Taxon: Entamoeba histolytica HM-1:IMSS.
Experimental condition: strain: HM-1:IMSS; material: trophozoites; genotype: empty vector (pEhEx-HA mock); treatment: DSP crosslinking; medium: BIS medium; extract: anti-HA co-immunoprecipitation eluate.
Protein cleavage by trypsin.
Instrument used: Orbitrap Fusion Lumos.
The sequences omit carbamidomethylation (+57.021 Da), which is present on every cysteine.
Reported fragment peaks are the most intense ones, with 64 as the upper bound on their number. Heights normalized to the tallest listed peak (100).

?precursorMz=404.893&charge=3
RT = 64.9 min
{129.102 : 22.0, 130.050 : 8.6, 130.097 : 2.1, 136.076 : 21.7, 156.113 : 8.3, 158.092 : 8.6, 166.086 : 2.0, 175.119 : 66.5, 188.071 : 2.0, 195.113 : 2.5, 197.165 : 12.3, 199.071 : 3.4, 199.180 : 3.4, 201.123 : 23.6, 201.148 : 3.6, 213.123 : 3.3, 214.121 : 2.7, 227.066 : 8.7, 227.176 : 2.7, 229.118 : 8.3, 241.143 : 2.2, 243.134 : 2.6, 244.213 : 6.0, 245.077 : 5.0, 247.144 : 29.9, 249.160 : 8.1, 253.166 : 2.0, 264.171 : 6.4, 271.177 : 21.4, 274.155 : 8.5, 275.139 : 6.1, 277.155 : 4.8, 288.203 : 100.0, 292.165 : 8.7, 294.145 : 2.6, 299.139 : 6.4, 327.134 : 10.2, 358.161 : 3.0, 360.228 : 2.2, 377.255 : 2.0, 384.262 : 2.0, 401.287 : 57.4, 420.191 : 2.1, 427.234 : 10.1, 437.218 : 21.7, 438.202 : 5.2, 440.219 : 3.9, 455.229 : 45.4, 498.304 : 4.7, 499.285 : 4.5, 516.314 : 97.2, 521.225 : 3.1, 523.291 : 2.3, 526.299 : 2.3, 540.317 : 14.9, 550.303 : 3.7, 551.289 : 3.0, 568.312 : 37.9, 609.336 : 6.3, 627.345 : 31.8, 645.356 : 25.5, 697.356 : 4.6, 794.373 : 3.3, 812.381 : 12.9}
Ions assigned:
imm(Y)	136.076
y1-NH3+	158.092
y1+	175.119
internal IL-CO	199.180
internal DI-CO	201.123
y3++	201.148
internal ED-H2O	227.066
internal IL	227.176
internal DI	229.118
internal LE	243.134
internal ED	245.077
internal YL-CO	249.160
a2+	264.171
y2-NH3+	271.177
b2-H2O+	274.155
b2-NH3+	275.139
internal YL	277.155
y2+	288.203
b2+	292.165
internal YY-CO	299.139
internal YY	327.134
internal LED	358.161
y3-NH3+	384.262
y3+	401.287
a3+	427.234
b3-H2O+	437.218
b3-NH3+	438.202
internal YYL	440.219
b3+	455.229
y4-H2O+	498.304
y4-NH3+	499.285
y4+	516.314
internal YLED	521.225
a4+	540.317
b4-H2O+	550.303
b4-NH3+	551.289
b4+	568.312
y5-H2O+	627.345
y5+	645.356
b5+	697.356
b6-H2O+	794.373
b6+	812.381
Best hit: KYYLEDILR
Conf.: 99%
Modifications: none | Monoisotopic mass: 1211.6550 Da | Explained intensity: 85% | Bonds covered: 7 of 8 | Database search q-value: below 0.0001 | Source protein: Nitrogen fixation protein NifU (EHI_049620, A0A8U0WQ51) | Residues: 209-217 | Organism: Entamoeba histolytica